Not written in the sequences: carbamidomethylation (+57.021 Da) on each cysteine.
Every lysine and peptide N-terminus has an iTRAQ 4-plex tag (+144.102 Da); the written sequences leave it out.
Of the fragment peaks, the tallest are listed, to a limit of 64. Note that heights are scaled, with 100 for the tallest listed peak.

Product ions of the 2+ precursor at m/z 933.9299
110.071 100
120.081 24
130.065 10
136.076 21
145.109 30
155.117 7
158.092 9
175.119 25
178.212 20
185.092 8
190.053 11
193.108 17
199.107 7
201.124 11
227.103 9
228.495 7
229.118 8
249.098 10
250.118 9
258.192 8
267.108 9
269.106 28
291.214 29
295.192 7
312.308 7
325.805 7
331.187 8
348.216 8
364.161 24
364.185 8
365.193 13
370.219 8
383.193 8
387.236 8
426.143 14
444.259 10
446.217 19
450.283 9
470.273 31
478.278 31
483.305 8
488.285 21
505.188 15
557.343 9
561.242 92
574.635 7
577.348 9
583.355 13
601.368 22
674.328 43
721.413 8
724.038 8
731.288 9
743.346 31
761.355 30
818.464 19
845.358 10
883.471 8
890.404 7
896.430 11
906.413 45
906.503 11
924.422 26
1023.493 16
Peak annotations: y4 505.19 | y6 731.29 | b1 331.19 | b2 446.22 | b3 561.24 | b4 674.33 | b5 761.36 | b6 924.42 | b7 1023.49 | b5-H2O 743.35 | b6-H2O 906.41 | a6 896.43 | PE-CO internal 199.11 | IS internal 201.12 | PE internal 227.10 | DI internal 229.12 | EH-H2O internal 249.10 | EH internal 267.11 | HM internal 269.11 | PEH internal 364.16 | ISY internal 364.19 | imm. H 110.07 | imm. Y 136.08 | whole tag 145.11
Sequence: WDDISYVLPEHMSM (confidence 0.99)
Chemical formula: C81[13C]3H123N18[15N]O25S2
Theoretical neutral mass: 1865.8450 Da
Mass error: +0.1 ppm
Explained intensity: 55%
Bonds covered: 9 of 13
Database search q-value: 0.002
Protein: ATP-citrate synthase (Acly, Q91V92)
Organism: Mus musculus
Peptide ends: one end was not made by the enzyme

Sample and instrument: The sample comes from Mus musculus. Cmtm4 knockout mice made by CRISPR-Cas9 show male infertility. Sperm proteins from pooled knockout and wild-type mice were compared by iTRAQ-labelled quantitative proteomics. Experimental condition: material: sperm; itraq mix: Cmtm4 knockout and wild type. The proteins were cleaved with trypsin. Spectrometer: Q Exactive.